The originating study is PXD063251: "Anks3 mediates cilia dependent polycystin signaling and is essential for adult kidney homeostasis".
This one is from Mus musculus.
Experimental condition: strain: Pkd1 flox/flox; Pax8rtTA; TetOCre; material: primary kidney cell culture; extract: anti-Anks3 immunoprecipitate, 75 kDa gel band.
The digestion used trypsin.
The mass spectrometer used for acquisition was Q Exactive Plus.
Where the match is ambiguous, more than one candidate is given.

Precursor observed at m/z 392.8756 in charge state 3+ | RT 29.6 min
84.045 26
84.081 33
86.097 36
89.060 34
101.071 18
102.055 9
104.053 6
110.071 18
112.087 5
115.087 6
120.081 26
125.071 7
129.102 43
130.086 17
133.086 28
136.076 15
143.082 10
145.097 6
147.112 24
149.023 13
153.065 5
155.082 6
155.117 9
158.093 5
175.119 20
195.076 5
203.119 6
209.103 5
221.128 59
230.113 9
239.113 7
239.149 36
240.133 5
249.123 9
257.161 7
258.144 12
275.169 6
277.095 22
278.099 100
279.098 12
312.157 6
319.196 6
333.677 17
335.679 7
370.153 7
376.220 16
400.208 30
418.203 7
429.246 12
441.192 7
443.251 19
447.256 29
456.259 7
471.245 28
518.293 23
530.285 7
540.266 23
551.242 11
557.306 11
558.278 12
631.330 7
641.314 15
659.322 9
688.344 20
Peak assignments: {"129.102": "y1-18", "84.081": "immonium K-17", "400.208": "b3", "447.256": "y4", "471.245": "b4", "84.045": "immonium Q-17", "147.112": "y1", "518.293": "y5", "540.266": "b5-18", "443.251": "a4", "101.071": "immonium Q", "130.086": "y1-17", "376.220": "y3", "641.314": "b6-18", "258.144": "y2-17", "429.246": "y4-18", "558.278": "b5", "659.322": "b6", "530.285": "a5", "257.161": "y2-18", "631.330": "a6", "275.169": "y2", "112.087": "immonium R-17"}
Interpretation: RWGASTAATQK
Estimated confidence: confident, 99%
Elemental formula: C50H81N17O16 | Calculated mass: 1175.6047 Da | Precursor error: +0.2 ppm | Bonds covered: 8 of 10 | Species: Mus musculus | Order taken from the database: R1-G3